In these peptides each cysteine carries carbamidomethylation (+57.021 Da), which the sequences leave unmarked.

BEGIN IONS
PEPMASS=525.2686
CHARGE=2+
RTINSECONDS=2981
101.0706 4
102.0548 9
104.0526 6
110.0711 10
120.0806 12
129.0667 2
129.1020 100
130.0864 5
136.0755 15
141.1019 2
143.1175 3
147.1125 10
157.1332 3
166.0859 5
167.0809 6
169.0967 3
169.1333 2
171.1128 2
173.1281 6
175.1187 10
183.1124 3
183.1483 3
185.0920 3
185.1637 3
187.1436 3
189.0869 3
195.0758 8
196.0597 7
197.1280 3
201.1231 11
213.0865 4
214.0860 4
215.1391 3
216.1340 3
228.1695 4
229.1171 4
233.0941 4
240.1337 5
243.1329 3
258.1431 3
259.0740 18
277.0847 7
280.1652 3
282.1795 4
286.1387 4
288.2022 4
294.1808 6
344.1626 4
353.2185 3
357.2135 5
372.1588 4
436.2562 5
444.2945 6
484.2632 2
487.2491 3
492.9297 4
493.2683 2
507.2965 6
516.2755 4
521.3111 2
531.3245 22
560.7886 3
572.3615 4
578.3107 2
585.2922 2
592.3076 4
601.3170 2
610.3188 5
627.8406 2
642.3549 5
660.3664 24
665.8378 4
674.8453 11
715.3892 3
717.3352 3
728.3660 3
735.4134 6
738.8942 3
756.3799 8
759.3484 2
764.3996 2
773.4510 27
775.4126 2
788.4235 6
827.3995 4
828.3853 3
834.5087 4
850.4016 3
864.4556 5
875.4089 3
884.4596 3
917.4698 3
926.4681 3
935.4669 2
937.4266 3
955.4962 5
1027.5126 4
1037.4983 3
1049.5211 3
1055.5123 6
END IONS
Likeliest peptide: EM(ox)IESGVIR
Assignment confidence: 0.99
Other possibilities: n/a
Mods: oxidation on M2; Chemical formula: C43H76N12O16S; Backbone bonds with an ion: 6 of 8; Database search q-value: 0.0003; Neutral mass: 1048.523 Da; Order not shown by the fragments: E1-M2, G6-V7
Marked peaks: 175.1187 (y1); 288.2022 (y2); 444.2945 (y4); 531.3245 (y5); 660.3664 (y6); 773.4510 (y7); 277.0847 (b2); 875.4089 (b8); 642.3549 (y6-H2O); 213.0865 (b2-CH4SO); 259.0740 (b2-H2O); 372.1588 (b3-H2O); 102.0548 (a1); 493.2683 (parent-CH4SO^2); 1049.5211 (parent); 357.2135 (int(SGVI)); 104.0526 (imm M)

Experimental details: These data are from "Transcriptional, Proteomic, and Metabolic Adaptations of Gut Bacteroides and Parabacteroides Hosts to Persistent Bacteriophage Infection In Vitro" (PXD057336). Proteins were cut into peptides with trypsin. Setup: Orbitrap Exploris 480, HCD.